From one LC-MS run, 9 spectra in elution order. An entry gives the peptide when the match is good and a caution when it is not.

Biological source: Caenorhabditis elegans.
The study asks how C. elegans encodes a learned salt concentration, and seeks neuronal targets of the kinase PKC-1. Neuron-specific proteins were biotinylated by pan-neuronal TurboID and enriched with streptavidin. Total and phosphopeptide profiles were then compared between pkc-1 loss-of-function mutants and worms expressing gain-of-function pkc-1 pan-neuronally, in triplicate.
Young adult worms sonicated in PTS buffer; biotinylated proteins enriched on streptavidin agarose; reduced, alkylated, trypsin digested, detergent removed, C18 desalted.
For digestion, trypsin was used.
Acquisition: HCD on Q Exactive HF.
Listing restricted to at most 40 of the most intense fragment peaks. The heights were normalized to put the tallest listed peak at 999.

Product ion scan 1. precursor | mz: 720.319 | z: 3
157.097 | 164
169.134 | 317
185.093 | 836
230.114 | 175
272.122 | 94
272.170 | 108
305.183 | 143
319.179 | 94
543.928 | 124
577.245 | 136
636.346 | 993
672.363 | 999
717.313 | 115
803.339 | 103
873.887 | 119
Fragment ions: y3 +SAK 305.183; y6 +PPH 636.346; y7 +S(ph) 803.339; b3 +AAS 230.114; internal SPS 272.122
Interpretation: AASPSPVSSENNNTS(ph)PPHSAK
How sure: 40%
Next best: AASPS(ph)PVSSENNNTSPPHSAK 10%; another sequence or form 50%

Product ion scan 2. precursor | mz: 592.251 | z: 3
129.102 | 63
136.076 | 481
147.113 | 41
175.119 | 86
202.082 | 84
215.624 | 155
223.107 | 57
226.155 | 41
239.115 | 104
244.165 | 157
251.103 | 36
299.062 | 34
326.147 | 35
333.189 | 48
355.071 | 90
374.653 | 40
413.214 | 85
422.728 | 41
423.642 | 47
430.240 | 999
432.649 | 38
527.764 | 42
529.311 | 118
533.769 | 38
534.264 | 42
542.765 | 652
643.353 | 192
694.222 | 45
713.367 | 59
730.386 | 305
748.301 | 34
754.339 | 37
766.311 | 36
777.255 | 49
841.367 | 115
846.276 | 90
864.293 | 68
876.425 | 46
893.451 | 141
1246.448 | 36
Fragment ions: y1 +R 175.119; y3 +AS 333.189; y4 +P 430.240; y4(2+) 215.624; y5 +V 529.311; y6 +N 643.353; y7 +S 730.386; y8 +Y 893.451; b2 +TH 239.115; b3 +S 326.147; b6 +S(ph)SN 694.222; b11 1246.448; y4-NH3 413.214; y8-NH3 876.425; b7-H2O 777.255; b8-H2O 864.293; b8-H2O(2+) 432.649; b14-H2O(2+) 748.301; internal SN 202.082; internal SY-CO 223.107; internal SY 251.103; imm Y 136.076
Interpretation: THSS(ph)SNTSYSNVPASR
How sure: 60%
Next best: THSSS(ph)NTSYSNVPASR 30%

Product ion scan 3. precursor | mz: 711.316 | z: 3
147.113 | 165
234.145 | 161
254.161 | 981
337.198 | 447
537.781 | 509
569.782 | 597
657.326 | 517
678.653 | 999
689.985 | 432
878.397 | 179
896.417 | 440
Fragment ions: y1 +K 147.113; y2 +S 234.145; y10(2+) 569.782; b2 +RP 254.161; y10-CH4SO(2+) 537.781; b3-H3PO4 337.198; b8-H3PO4 896.417; prec-H3PO4(3+) 678.653; prec-CH4SO(3+) 689.985
Interpretation: RPT(ph)VDTEDQRSEVSAM(ox)SK
How sure: 60%
Next best: RPTVDT(ph)EDQRSEVSAM(ox)SK 25%

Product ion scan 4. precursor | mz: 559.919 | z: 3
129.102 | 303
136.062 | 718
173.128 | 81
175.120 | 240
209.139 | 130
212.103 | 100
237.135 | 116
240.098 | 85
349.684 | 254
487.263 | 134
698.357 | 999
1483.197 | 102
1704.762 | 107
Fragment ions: y1 +R 175.120; y4 +SPQ 487.263; y6 +PN 698.357; y6(2+) 349.684; internal PN 212.103
Interpretation: ERS(ph)PPSM(ox)VPNSPQR
How sure: 45%
Next best: ERSPPS(ph)M(ox)VPNSPQR 15%; another sequence or form 40%

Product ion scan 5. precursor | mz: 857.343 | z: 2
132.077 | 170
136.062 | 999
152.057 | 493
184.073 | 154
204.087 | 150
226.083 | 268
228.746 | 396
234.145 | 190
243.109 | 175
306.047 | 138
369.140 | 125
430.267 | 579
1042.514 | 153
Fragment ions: y2 +SK 234.145; y4 +PV 430.267; b2 +NQ 243.109; y10-H3PO4 1042.514; b2-NH3 226.083
Interpretation: NQDESGS(ph)IDEEPVSK
How sure: 65%
Next best: NQDES(ph)GSIDEEPVSK 10%; another sequence or form 25%

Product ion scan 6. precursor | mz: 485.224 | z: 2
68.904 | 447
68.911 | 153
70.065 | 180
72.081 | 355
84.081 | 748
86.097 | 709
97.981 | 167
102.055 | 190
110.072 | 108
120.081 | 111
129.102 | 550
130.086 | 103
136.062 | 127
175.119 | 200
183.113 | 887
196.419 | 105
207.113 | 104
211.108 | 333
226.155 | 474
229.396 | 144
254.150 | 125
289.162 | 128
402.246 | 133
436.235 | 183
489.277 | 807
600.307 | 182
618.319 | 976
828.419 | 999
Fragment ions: y1 +R 175.119; y2 +N 289.162; y3 +L 402.246; y4 +S 489.277; y5 +E 618.319; y5-H2O 600.307; b3-H3PO4 254.150; prec-H3PO4(2+) 436.235; imm L/I 86.097; imm E 102.055
Interpretation: AS(ph)IESLNR
How sure: 98%

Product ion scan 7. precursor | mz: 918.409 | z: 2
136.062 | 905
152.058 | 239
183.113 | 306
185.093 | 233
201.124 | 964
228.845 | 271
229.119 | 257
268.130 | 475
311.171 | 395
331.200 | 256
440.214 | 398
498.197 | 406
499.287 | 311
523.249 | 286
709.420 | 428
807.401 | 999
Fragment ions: y3 +PSK 331.200; y4 +S(ph) 498.197; y7 +PIV 807.401; b2 +EV 229.119; y5-H3PO4 499.287; y7-H3PO4 709.420; b3-H2O 268.130; b5-H2O 440.214; a2 201.124; internal PS 185.093
Interpretation: EVGATTS(ph)TTTPIVS(ph)PSK
How sure: 25%
Next best: EVGAT(ph)TSTTTPIVS(ph)PSK 20%; EVGATT(ph)STTTPIVS(ph)PSK 15%; EVGATTST(ph)TTPIVS(ph)PSK 10%; another sequence or form 30%

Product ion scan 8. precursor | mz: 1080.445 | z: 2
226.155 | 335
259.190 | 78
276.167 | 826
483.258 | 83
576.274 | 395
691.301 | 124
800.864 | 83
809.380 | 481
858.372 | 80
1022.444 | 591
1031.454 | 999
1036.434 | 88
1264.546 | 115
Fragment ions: y2 +TR 276.167; y5 +GQD 576.274; y6 +D 691.301; y14(2+) 858.372; y9-H3PO4 1036.434; y11-H3PO4 1264.546; y14-H3PO4(2+) 809.380; prec-H3PO4(2+) 1031.454; internal PK 226.155; internal EPKQ 483.258
Interpretation: EGEEPKQEVS(ph)FEDGQDTR
How sure: 90%

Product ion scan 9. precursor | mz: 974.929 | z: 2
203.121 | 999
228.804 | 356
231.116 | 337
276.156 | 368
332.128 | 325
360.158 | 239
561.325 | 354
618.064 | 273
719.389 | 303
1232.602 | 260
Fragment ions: y2 +EK 276.156; y5 +ATI 561.325; y7 +GT 719.389; b2 +VM 231.116; b3 +E 360.158; y12-H3PO4 1232.602; a2 203.121; internal MEA 332.128
Interpretation: VMEASTTDS(ph)LDGTATIEK
How sure: 60%
Next best: VMEASTT(ph)DSLDGTATIEK 25%; another sequence or form 15%